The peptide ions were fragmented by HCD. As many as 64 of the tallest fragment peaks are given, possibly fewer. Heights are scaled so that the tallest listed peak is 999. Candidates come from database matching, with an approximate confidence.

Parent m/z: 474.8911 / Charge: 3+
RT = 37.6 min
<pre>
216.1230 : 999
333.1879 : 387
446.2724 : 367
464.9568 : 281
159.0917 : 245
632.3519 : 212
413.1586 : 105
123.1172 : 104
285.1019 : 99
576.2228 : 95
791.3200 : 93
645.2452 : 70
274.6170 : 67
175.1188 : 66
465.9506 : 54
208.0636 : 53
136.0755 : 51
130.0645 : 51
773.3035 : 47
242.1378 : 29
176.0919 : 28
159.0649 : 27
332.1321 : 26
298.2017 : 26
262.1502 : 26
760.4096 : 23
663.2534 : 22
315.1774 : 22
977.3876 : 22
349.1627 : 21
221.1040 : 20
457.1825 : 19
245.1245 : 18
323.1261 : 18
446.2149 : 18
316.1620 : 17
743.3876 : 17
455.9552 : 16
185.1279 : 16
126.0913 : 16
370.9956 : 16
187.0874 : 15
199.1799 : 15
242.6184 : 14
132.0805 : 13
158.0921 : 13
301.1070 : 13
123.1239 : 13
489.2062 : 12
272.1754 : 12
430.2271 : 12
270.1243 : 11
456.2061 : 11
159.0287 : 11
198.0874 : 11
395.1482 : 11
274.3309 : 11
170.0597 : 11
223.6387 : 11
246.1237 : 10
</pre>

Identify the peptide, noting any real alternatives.
M(+15.99)HQYSQWLASR (0.99)

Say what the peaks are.
y3 (333.1879); y4 (446.2724); imm. W (159.0917); y5 (632.3519); b3 (413.1586); b2 (285.1019); b4 (576.2228); b6 (791.3200); b5-18 (645.2452); y1 (175.1188); imm. Y (136.0755); b6-18 (773.3035); b5^2 (332.1321); y2 (262.1502); y6 (760.4096); b5 (663.2534); y3-18 (315.1774); b7 (977.3876); b3-64 (349.1627); b2-64 (221.1040); y2-17 (245.1245); b5-18^2 (323.1261); y3-17 (316.1620); y6-17 (743.3876); LA internal (185.1279); y1-17 (158.0921); b7^2 (489.2062); b3-18 (395.1482); y4^2 (223.6387)

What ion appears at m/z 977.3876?
m/z 977.3876 represents b7, namely the first 7 residues (MHQYSQW), charge 1+.

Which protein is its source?
Growth arrest-specific protein 2 (GAS2, O43903), residues 18 to 28.

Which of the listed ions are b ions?
b2, b3, b4, b5, b6 and b7.